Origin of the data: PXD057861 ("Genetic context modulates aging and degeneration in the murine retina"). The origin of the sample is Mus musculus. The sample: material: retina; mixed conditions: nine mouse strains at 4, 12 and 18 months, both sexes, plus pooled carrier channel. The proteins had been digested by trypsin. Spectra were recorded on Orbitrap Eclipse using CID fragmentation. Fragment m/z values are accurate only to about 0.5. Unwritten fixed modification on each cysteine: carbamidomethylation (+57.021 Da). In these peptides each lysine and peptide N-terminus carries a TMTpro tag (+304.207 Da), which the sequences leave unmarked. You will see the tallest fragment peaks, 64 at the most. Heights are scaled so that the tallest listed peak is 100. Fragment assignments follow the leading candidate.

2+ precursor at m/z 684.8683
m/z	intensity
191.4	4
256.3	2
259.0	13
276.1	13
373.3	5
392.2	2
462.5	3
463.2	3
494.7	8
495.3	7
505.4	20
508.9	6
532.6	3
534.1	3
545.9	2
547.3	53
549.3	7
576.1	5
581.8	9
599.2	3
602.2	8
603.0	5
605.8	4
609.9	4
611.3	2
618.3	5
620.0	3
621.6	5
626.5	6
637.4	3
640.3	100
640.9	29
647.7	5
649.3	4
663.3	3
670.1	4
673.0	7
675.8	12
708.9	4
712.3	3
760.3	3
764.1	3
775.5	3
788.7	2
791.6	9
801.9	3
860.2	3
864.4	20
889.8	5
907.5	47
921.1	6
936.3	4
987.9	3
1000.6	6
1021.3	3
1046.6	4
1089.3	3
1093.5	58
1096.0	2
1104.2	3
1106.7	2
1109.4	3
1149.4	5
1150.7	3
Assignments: y2 at 276.1 | y7 at 864.4 | b1 at 392.2 | b2 at 505.4 | b5 at 760.3 | b6 at 907.5 | b7 at 1093.5 | y2-NH3 at 259.0 | prec-H2O 2+ at 675.8
Candidate peptides:
1. SIPASFWWA, 0.99
PTMs: only the fixed ones
Calculated mass: 1367.7199 Da
Error: +1.6 ppm
Bonds covered: 5 of 8
Order not shown by the fragments: P3-S5, W8-A9